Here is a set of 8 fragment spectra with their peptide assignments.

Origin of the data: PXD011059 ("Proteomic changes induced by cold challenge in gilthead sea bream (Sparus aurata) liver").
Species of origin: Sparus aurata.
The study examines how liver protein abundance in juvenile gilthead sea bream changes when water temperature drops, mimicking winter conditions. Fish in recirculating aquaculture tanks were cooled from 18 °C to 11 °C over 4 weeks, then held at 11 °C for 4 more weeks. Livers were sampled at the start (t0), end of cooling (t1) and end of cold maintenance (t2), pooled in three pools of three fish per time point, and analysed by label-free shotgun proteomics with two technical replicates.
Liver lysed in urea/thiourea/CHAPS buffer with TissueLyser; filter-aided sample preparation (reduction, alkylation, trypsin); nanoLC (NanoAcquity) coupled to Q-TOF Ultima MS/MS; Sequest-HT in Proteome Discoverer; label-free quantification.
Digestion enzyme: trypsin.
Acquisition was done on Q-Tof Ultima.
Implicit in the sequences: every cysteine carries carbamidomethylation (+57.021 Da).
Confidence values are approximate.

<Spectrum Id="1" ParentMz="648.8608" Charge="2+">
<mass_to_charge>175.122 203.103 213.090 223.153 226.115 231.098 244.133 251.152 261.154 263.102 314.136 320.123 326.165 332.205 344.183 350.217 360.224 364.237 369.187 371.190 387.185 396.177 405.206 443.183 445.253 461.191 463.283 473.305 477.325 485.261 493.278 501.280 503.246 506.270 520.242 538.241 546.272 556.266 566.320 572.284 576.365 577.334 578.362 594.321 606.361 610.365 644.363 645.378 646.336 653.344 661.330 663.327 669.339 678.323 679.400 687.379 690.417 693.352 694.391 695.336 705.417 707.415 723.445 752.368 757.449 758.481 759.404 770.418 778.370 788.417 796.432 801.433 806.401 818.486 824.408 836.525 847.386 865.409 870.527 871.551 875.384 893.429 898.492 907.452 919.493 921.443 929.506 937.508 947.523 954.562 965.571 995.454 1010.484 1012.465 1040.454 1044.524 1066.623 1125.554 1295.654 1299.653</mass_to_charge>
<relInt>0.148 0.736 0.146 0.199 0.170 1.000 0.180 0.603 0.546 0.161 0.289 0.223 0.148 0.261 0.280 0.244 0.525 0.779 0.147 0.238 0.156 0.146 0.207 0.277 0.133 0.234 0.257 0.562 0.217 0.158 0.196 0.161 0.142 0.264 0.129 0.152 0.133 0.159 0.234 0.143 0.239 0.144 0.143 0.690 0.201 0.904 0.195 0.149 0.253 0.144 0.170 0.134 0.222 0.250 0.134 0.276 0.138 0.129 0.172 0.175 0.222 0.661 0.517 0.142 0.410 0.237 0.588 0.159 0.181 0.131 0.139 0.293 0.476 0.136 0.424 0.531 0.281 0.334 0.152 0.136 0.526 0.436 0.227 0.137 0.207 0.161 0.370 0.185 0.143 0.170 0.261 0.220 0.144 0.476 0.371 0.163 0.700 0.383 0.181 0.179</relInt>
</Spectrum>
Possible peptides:
1. TETELLHIVNK (prob. 99%)
Annotation: 261.15 is y2, 360.22 is y3, 473.31 is y4, 610.37 is y5, 723.45 is y6, 836.53 is y7, 965.57 is y8, 1066.62 is y9, 231.10 is b2, 461.19 is b4, 824.41 is b7, 937.51 is b8, 244.13 is y2-NH3, 213.09 is b2-H2O, 314.14 is b3-H2O, 443.18 is b4-H2O, 556.27 is b5-H2O, 669.34 is b6-H2O, 806.40 is b7-H2O, 919.49 is b8-H2O, 203.10 is a2, 326.17 is TEL-H2O internal, 344.18 is TEL internal, 350.22 is HIV internal, 364.24 is LLH internal, 493.28 is ELLH internal

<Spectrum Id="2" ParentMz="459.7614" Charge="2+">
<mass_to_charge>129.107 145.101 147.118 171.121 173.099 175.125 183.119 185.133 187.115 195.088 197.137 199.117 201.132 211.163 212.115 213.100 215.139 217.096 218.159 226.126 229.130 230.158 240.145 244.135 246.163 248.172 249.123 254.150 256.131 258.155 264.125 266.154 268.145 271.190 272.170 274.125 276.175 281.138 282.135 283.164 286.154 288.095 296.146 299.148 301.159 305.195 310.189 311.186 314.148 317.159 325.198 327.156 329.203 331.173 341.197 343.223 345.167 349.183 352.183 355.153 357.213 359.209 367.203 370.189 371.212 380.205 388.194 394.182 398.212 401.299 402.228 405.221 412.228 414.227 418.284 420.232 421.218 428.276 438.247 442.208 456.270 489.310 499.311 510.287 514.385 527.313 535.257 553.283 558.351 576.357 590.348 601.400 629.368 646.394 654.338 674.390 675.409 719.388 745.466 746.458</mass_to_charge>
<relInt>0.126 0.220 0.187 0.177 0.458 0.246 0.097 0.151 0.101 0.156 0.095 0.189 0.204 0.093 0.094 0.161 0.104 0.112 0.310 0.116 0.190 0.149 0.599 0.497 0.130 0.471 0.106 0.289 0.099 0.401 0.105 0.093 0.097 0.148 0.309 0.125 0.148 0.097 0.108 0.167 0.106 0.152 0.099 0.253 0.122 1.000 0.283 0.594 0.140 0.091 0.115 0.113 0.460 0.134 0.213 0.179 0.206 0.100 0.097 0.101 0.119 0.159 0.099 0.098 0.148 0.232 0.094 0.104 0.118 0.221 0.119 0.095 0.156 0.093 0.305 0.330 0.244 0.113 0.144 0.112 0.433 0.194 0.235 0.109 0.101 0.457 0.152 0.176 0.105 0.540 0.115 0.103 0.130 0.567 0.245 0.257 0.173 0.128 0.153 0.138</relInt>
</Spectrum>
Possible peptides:
1. TAAVSAISAK (prob. 99%)
Annotation: 147.12 is y1, 218.16 is y2, 305.20 is y3, 418.28 is y4, 489.31 is y5, 576.36 is y6, 675.41 is y7, 746.46 is y8, 173.10 is b2, 244.14 is b3, 129.11 is y1-H2O, 201.13 is y2-NH3, 558.35 is y6-H2O, 329.20 is y7-H2O++, 226.13 is b3-H2O, 325.20 is b4-H2O, 412.23 is b5-H2O, 145.10 is a2

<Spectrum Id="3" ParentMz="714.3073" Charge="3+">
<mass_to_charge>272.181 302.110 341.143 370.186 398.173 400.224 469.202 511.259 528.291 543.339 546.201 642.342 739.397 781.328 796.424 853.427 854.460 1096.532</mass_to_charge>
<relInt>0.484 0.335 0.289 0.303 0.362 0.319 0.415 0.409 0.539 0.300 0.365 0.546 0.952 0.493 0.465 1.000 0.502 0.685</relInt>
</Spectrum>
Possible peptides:
1. DGEEDKENQGGEGGPNQQPR (prob. 90%)
Annotation: 272.18 is y2, 400.22 is y3, 528.29 is y4, 642.34 is y5, 739.40 is y6, 370.19 is y6++, 796.42 is y7, 853.43 is y8, 1096.53 is y11, 302.11 is b3, 511.26 is y4-NH3

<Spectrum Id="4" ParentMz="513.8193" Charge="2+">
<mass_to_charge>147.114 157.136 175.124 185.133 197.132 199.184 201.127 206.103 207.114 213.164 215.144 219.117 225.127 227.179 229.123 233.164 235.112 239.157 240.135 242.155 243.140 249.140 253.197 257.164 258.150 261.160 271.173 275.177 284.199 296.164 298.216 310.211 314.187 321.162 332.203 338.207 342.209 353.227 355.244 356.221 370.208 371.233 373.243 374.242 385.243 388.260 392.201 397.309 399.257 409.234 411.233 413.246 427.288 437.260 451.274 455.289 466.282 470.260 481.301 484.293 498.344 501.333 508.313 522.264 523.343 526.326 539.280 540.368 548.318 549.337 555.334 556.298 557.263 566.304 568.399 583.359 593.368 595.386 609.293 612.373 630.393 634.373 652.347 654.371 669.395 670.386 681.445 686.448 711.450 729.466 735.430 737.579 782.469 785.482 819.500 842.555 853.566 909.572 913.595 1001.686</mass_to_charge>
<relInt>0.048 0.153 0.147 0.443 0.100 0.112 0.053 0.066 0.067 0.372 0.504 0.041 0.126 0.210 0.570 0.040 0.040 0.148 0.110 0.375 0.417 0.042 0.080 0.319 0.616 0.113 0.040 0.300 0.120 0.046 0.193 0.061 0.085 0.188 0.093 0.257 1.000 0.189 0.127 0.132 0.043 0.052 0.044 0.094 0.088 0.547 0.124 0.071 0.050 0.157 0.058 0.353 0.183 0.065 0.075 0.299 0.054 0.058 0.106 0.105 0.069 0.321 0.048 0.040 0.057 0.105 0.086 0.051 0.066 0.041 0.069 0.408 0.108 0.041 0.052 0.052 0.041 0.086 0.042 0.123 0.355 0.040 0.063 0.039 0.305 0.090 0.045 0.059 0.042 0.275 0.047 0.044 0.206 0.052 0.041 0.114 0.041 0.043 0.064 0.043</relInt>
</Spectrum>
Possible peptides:
1. LALVEILQK (prob. 99%)
Annotation: 147.11 is y1, 275.18 is y2, 388.26 is y3, 501.33 is y4, 630.39 is y5, 729.47 is y6, 842.56 is y7, 913.60 is y8, 185.13 is b2, 298.22 is b3, 526.33 is b5, 257.16 is y2-H2O, 258.15 is y2-NH3, 371.23 is y3-NH3, 612.37 is y5-H2O, 711.45 is y6-H2O, 356.22 is y6-H2O++, 508.31 is b5-H2O, 157.14 is a2, 498.34 is a5, 284.20 is ALV internal, 342.21 is LVE internal, 355.24 is ILQ internal, 413.25 is ALVE internal, 455.29 is LVEI internal, 484.29 is EILQ internal

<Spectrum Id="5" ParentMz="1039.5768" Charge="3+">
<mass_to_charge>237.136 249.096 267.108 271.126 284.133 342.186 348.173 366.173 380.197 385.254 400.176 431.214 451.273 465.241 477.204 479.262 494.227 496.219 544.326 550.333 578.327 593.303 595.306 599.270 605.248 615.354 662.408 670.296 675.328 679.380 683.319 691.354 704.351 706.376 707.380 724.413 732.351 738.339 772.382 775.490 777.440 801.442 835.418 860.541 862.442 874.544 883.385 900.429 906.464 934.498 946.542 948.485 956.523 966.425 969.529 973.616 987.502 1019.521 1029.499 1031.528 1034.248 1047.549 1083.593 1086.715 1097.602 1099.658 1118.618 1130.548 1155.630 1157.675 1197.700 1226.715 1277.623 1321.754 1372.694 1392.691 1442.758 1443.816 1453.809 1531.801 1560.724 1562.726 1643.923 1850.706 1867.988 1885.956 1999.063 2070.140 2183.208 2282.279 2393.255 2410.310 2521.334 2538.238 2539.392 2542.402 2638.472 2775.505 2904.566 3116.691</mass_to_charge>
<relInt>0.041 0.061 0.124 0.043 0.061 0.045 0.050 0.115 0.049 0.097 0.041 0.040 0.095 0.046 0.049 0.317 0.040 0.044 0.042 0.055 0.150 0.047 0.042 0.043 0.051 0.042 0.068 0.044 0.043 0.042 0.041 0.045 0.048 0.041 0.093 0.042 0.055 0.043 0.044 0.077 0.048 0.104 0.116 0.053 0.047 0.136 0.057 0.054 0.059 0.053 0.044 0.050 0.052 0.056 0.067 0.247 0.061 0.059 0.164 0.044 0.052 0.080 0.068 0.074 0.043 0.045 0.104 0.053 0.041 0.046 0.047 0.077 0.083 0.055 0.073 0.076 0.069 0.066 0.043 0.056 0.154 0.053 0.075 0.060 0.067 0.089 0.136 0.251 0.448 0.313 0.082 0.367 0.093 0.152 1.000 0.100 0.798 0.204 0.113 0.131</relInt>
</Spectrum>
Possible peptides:
1. VIEHVEQVLAIELLAACQGIEFLRPLR (prob. 90%)
Annotation: 385.25 is y3, 1643.92 is y14, 1999.06 is y17, 2070.14 is y18, 2183.21 is y19, 2282.28 is y20, 2410.31 is y21, 2539.39 is y22, 2638.47 is y23, 2775.51 is y24, 2904.57 is y25, 479.26 is b4, 578.33 is b5, 707.38 is b6, 835.42 is b7, 934.50 is b8, 1047.55 is b9, 1118.62 is b10, 1083.59 is y9-NH3, 1442.76 is y12-NH3, 1867.99 is y16-H2O, 2393.26 is y21-NH3, 2521.33 is y22-H2O, 1443.82 is y25-H2O++, 550.33 is a5, 679.38 is a6, 3116.69 is precursor, 237.14 is HV internal, 249.10 is EH-H2O internal, 267.11 is EH internal, 366.17 is EHV internal, 494.23 is HVEQ internal

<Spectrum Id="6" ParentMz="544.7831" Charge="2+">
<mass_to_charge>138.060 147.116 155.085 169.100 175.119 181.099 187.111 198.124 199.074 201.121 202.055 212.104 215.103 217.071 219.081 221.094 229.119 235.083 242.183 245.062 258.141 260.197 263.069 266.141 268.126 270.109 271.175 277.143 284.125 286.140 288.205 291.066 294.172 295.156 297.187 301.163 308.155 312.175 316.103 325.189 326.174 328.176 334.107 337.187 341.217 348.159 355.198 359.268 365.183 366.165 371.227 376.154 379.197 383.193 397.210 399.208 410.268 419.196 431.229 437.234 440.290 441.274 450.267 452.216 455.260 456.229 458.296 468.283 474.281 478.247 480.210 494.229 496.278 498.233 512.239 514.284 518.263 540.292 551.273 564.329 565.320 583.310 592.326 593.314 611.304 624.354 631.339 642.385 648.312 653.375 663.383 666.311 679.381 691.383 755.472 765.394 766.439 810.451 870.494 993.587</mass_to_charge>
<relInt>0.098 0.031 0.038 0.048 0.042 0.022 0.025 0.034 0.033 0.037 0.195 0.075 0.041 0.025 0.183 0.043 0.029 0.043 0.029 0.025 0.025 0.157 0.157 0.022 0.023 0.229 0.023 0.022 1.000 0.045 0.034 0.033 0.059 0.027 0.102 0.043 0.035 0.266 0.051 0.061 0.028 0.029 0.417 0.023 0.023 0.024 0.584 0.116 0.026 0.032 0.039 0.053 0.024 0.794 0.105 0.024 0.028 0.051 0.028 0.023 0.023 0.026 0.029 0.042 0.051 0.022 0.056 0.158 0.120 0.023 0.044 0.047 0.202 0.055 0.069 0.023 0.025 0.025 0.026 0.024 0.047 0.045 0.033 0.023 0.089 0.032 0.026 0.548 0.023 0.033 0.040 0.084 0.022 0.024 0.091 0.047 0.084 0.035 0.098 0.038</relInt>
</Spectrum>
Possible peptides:
1. AM(ox)DLPADVIK (prob. 99%)
Annotation: 147.12 is y1, 260.20 is y2, 359.27 is y3, 642.39 is y6, 755.47 is y7, 870.49 is y8, 219.08 is b2, 334.11 is b3, 242.18 is y2-H2O, 155.09 is b2-CH4SO, 270.11 is b3-CH4SO, 316.10 is b3-H2O, 383.19 is b4-CH4SO, 666.31 is b7-CH4SO, 284.13 is PAD internal, 286.14 is ADV internal, 326.17 is DLP internal, 376.15 is M(ox)DL internal, 397.21 is DLPA internal, 496.28 is PADVI internal

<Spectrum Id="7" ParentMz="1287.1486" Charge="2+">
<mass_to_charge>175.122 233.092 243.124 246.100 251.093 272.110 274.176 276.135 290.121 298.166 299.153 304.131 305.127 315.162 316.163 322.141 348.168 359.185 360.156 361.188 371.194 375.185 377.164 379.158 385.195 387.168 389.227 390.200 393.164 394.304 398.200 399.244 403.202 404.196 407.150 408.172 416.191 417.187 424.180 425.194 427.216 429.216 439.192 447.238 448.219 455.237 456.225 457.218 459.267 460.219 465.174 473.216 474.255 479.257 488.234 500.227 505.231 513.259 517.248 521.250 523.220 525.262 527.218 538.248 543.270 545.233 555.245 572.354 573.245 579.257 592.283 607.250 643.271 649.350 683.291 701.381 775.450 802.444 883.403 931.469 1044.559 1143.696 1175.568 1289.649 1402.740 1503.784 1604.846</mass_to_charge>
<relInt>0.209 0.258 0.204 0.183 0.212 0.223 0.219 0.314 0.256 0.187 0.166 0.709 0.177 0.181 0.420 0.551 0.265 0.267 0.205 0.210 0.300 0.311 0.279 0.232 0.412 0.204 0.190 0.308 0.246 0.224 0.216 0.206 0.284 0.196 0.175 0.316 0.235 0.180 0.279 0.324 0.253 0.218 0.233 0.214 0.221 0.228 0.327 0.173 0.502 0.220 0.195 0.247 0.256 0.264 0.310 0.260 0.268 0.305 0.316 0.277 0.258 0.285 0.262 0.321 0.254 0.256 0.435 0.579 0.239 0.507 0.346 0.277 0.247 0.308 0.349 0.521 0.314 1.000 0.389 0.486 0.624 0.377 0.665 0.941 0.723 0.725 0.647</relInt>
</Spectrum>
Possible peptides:
1. YSAMLAGFQTTINMLETELANVR (prob. 99%)
Annotation: 175.12 is y1, 459.27 is y4, 572.35 is y5, 701.38 is y6, 802.44 is y7, 931.47 is y8, 1044.56 is y9, 1175.57 is y10, 1289.65 is y11, 1402.74 is y12, 1503.78 is y13, 1604.85 is y14, 251.09 is b2, 322.14 is b3, 371.19 is y3-NH3, 233.09 is b2-H2O, 304.13 is b3-H2O, 272.11 is SAM-H2O internal, 276.14 is AGF internal, 290.12 is SAM internal, 316.16 is AML internal, 403.20 is SAML internal, 404.20 is AGFQ internal, 460.22 is TINM internal

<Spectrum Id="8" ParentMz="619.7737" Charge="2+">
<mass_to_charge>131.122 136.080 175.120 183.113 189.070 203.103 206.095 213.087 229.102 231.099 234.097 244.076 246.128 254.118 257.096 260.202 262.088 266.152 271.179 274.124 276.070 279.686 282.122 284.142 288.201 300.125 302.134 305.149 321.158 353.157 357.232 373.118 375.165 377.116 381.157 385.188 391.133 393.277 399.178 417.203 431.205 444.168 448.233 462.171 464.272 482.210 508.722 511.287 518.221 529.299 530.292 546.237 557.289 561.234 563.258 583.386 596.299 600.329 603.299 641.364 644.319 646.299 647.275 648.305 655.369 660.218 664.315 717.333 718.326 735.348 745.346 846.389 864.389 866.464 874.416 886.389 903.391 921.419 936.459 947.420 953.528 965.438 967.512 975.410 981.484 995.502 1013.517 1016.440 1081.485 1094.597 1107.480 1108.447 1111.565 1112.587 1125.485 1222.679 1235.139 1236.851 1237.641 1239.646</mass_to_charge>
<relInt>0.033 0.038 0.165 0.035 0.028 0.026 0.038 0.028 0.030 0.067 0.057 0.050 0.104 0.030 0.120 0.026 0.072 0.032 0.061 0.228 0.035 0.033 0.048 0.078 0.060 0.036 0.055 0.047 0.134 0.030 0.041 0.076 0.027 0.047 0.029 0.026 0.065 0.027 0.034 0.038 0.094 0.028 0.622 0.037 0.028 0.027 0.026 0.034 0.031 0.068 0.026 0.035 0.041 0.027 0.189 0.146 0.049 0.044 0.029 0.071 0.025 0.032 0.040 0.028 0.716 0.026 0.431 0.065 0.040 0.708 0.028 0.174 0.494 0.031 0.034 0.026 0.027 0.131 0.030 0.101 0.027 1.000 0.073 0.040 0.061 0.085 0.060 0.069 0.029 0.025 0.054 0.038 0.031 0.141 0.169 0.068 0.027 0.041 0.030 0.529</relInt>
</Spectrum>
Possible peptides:
1. ICTEATDCIR (prob. 99%)
Annotation: 175.12 is y1, 288.20 is y2, 448.23 is y3, 563.26 is y4, 664.32 is y5, 735.35 is y6, 864.39 is y7, 965.44 is y8, 1125.49 is y9, 274.12 is b2, 375.17 is b3, 271.18 is y2-NH3, 431.21 is y3-NH3, 546.24 is y4-NH3, 646.30 is y5-H2O, 647.28 is y5-NH3, 717.33 is y6-H2O, 718.33 is y6-NH3, 846.39 is y7-H2O, 947.42 is y8-H2O, 1107.48 is y9-H2O, 1108.45 is y9-NH3, 246.13 is a2, 203.10 is TE-CO internal, 213.09 is TE-H2O internal, 231.10 is TE internal, 244.08 is CT-H2O internal, 262.09 is CT internal, 276.07 is DC internal, 302.13 is TEA internal, 373.12 is CTE-H2O internal, 377.12 is TDC internal, 391.13 is CTE internal, 462.17 is CTEA internal